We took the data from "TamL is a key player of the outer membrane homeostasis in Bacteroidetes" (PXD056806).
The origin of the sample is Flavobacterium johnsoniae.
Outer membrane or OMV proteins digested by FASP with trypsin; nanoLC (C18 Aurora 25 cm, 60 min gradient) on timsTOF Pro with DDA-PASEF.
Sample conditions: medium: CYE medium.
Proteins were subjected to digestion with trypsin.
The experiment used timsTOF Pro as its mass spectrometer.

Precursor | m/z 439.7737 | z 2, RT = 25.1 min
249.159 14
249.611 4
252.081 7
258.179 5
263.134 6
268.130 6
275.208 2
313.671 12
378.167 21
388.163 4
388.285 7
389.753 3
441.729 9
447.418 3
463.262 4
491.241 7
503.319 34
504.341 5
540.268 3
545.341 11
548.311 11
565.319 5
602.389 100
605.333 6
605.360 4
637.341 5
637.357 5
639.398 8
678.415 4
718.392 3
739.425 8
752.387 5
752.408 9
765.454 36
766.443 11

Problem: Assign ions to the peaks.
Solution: 249.159 a2, 258.179 y2-NH3, 275.208 y2, 378.167 internal YVD, 388.285 y3, 491.241 b4, 503.319 y4, 602.389 y5, 765.454 y6

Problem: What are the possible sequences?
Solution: LYVDIKK
Probability: 0.98

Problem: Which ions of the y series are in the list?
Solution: y2, y3, y4, y5 and y6.